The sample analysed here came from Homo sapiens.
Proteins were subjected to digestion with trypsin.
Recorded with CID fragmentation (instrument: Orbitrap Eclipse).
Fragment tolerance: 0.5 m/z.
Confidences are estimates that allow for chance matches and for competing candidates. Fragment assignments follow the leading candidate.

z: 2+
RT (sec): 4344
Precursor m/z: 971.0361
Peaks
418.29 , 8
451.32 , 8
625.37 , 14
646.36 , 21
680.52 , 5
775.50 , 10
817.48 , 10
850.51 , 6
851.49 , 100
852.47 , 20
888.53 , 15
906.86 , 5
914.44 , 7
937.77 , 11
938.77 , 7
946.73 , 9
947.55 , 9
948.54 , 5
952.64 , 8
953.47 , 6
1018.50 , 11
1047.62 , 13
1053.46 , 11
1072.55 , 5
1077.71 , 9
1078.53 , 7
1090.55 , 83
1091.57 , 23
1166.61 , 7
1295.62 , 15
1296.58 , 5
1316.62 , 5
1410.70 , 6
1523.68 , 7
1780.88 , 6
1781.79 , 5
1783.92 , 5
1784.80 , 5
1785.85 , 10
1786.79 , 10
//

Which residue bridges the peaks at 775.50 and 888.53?
A residue mass of 113.08, that of leucine or isoleucine (L/I), matches the observed gap of 113.03.

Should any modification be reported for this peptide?
Yes, the peptide carries a TMTpro tag on the N-terminus and a TMTpro tag on K12.

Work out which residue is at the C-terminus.
K = lysine.

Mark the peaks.
451.32: y1, 625.37: y3, 851.49: y5, 1053.46: y7, 1166.61: y8, 1295.62: y9, 1410.70: y10, 1523.68: y11, 418.29: b1, 646.36: b3, 775.50: b4, 888.53: b5, 1090.55: b7, 1316.62: b9, 1072.55: b7-H2O, 947.55: a6, 852.47: y5 13C, 1091.57: b7 13C, 1296.58: y9 13C

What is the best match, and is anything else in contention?
(tmtpro)-LLDELSDPESSK(tmtpro)
Match confidence: very high, 99%

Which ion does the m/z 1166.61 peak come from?
That's y8 at m/z 1166.61, in other words the last 8 residues (LSDPESSK), charge 1+.

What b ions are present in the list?
b1, b3, b4, b5, b7 and b9.